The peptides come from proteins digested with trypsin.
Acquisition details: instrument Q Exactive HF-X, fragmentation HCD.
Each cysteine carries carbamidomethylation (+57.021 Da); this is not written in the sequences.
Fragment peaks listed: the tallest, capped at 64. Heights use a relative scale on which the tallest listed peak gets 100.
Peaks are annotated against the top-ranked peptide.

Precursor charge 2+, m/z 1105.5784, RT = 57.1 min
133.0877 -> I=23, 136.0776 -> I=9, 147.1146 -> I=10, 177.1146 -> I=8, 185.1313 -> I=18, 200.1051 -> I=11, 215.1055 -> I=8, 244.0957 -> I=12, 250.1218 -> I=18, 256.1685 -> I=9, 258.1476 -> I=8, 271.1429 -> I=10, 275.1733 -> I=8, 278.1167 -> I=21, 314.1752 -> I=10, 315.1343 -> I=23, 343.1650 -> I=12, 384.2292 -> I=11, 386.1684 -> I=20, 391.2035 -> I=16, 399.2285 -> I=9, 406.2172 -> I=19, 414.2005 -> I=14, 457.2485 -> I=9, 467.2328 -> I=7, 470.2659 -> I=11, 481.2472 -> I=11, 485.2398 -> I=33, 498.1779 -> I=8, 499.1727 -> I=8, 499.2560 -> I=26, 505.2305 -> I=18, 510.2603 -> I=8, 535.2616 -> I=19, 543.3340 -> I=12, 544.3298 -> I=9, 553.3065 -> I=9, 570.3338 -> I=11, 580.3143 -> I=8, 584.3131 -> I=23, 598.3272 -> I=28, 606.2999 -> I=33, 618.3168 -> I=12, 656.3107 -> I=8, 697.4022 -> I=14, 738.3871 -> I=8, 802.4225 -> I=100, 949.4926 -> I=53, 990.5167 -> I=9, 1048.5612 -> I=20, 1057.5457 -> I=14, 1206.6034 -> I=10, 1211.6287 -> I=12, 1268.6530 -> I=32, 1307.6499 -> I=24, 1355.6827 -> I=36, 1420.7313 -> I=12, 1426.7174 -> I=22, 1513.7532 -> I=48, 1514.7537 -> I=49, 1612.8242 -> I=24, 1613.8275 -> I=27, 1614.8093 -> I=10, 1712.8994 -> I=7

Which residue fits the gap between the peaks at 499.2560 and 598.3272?
The separation is 99.0712, consistent with valine (V) at residue mass 99.0684.

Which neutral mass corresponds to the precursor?
Computed: 2209.142 Da. Method: (m/z − 1.00728) × 2.

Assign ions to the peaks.
147.1146 y1 +K, 275.1733 y2 +Q, 406.2172 y3 +M, 535.2616 y4 +E, 606.2999 y5 +A, 802.4225 y7 +PV, 949.4926 y8 +F, 1048.5612 y9 +V, 1211.6287 y10 +Y, 1268.6530 y11 +G, 1355.6827 y12 +S, 1426.7174 y13 +A, 1513.7532 y14 +S, 1612.8242 y15 +V, 185.1313 b2 +IA, 256.1685 b3 +A, 384.2292 b4 +Q, 499.2560 b5 +D, 598.3272 b6 +V, 697.4022 b7 +V, 258.1476 y2-17, 481.2472 b5-18, 580.3143 b6-18, 570.3338 a6, 200.1051 internal AQ, 215.1055 internal DV, 244.0957 internal QD, 271.1429 internal AAQ, 314.1752 internal DVV, 315.1343 internal AQD, 343.1650 internal QDV, 386.1684 internal AAQD, 414.2005 internal AQDV, 467.2328 internal GYVF, 656.3107 internal PVAEMQ, 136.0776 imm(Y), 1514.7537 y14 M+1, 1613.8275 y15 M+1

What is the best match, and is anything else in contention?
IAAQDVVSASGYVFPVAEMQK - high, 99%
Likely also present: NYLGQTLITTDGTTLLGADDK (2+), giving 278.1167 b2, 391.2035 b3, 505.2305 y5, 618.3168 y6, 990.5167 y10, 1206.6034 y12, 1307.6499 y13, 1420.7313 y14